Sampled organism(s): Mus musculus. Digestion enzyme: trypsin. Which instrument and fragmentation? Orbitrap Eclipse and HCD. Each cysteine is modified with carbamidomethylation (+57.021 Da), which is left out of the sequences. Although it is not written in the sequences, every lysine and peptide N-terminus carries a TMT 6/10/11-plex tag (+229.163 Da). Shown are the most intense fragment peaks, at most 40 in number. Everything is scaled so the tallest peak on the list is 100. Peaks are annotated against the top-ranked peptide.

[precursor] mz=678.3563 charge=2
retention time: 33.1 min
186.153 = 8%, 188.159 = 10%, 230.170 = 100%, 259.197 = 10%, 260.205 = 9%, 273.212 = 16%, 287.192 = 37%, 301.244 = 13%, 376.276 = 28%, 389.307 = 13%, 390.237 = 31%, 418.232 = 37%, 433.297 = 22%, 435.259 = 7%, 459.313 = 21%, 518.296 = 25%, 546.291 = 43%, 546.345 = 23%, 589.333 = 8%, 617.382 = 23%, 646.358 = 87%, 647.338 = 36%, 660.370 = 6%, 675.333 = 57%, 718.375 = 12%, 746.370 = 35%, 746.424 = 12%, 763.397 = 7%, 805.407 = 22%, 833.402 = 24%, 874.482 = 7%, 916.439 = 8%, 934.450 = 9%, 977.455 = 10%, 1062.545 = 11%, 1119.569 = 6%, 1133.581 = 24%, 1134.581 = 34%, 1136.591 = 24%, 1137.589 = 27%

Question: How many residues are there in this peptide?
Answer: Length: 8 residues.

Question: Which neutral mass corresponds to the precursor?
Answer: The expression (m/z − 1.00728) × 2 evaluates to 1354.698 Da.

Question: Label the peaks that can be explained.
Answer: [(376.28, "y1 +K"), (287.19, "b1 +G"), (418.23, "b2 +M"), (546.29, "b3 +Q"), (675.33, "b4 +E"), (746.37, "b5 +A"), (833.40, "b6 +S"), (459.31, "y2-CH4SO"), (546.35, "y3-CH4SO"), (617.38, "y4-CH4SO"), (746.42, "y5-CH4SO"), (874.48, "y6-CH4SO"), (916.44, "b7-CH4SO"), (259.20, "a1"), (390.24, "a2"), (518.30, "a3"), (647.34, "a4"), (718.38, "a5"), (805.41, "a6"), (646.36, "prec-CH4SO^2"), (230.17, "whole tag")]

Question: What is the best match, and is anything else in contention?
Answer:
  GMQEASM[+15.9949]K	0.99

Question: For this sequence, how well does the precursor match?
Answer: We calculate m/z 678.3568, so the error is -0.7 ppm.

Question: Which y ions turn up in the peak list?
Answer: y1.